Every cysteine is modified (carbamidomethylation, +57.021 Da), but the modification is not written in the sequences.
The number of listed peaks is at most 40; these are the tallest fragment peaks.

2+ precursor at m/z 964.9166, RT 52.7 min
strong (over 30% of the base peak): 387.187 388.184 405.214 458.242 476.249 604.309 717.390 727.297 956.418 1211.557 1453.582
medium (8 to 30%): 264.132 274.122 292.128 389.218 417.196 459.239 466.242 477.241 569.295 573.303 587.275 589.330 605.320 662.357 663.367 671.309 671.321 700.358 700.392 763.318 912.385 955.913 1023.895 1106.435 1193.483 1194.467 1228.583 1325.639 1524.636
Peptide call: QYLAPYSGCSMGEYFR
Certainty: 0.90
Modified residues: only the fixed ones
Intensity explained: 52%
Bonds covered: 7 of 15
Protein: ATP synthase F(1) complex subunit alpha, mitochondrial (ATP5F1A, P25705)
Residues: 286-301
Observed mass: 1927.819 Da
Order not shown by the fragments: Q1-Y2, G8-M11, G12-R16
Peaks accounted for:
  671.309 y5+
  1106.435 y9+
  1193.483 y10+
  1453.582 y12+
  727.297 y12++
  1524.636 y13+
  292.128 b2+
  405.214 b3+
  476.249 b4+
  573.303 b5+
  274.122 b2-H2O+
  388.184 b3-NH3+
  458.242 b4-H2O+
  264.132 a2+
  955.913 prec-H2O++
  956.418 prec-NH3++

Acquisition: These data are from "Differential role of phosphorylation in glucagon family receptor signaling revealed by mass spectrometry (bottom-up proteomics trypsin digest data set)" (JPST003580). Sample: Homo sapiens. Sample details: strain: FreeStyle 293-F; material: cells; treatment: vehicle (DMSO); time: 10 min. Digestion protease: trypsin.